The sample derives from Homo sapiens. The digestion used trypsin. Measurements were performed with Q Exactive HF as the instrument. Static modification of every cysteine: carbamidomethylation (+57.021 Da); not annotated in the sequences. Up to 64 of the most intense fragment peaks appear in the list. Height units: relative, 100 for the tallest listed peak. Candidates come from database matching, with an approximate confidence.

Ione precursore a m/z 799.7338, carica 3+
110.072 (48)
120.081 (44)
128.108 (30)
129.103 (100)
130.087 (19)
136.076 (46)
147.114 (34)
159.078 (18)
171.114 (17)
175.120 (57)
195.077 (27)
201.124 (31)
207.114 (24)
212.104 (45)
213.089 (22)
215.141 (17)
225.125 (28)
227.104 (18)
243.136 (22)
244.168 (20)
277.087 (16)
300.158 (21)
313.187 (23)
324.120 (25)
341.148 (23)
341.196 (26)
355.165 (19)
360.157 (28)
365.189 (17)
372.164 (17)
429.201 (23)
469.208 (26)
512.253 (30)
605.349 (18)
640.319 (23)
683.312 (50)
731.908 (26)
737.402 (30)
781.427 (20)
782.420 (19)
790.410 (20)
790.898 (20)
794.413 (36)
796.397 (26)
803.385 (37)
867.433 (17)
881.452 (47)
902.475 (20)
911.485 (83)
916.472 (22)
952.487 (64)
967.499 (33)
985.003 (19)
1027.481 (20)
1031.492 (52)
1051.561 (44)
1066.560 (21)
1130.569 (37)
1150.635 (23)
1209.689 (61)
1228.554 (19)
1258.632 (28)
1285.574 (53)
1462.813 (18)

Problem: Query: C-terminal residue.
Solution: Lysine, written K.

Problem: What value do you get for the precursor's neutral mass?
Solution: By the relation M = (m/z − 1.00728) × 3, M is 2396.180 Da.

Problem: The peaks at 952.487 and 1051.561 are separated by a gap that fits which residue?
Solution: It works out to 99.074, which fits valine (V) (residue mass 99.068).

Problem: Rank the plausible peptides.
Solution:
  ADIEM[Oxidation]PFDPSKVVASGPGLEHGK	high, 99%

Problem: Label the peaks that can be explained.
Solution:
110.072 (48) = imm(H)
120.081 (44) = imm(F)
128.108 (30) = ?
129.103 (100) = y1-H2O
130.087 (19) = y1-NH3
136.076 (46) = ?
147.114 (34) = y1
159.078 (18) = a2
171.114 (17) = ?
175.120 (57) = ?
195.077 (27) = ?
201.124 (31) = ?
207.114 (24) = ?
212.104 (45) = int GPG
213.089 (22) = ?
215.141 (17) = ?
225.125 (28) = ?
227.104 (18) = ?
243.136 (22) = ?
244.168 (20) = ?
277.087 (16) = ?
300.158 (21) = b3
313.187 (23) = int PSK
324.120 (25) = ?
341.148 (23) = ?
341.196 (26) = y3
355.165 (19) = ?
360.157 (28) = int PFD
365.189 (17) = ?
372.164 (17) = ?
429.201 (23) = b4
469.208 (26) = ?
512.253 (30) = ?
605.349 (18) = ?
640.319 (23) = ?
683.312 (50) = ?
731.908 (26) = y15²⁺
737.402 (30) = y7
781.427 (20) = ?
782.420 (19) = ?
790.410 (20) = ?
790.898 (20) = ?
794.413 (36) = y8
796.397 (26) = ?
803.385 (37) = ?
867.433 (17) = ?
881.452 (47) = y9
902.475 (20) = y18-H2O²⁺
911.485 (83) = y18²⁺
916.472 (22) = ?
952.487 (64) = y10
967.499 (33) = ?
985.003 (19) = y19²⁺
1027.481 (20) = ?
1031.492 (52) = ?
1051.561 (44) = y11
1066.560 (21) = ?
1130.569 (37) = ?
1150.635 (23) = y12
1209.689 (61) = ?
1228.554 (19) = ?
1258.632 (28) = ?
1285.574 (53) = ?
1462.813 (18) = y15

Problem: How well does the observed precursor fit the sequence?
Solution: The deviation from the calculated m/z of 799.7300 is +4.7 ppm.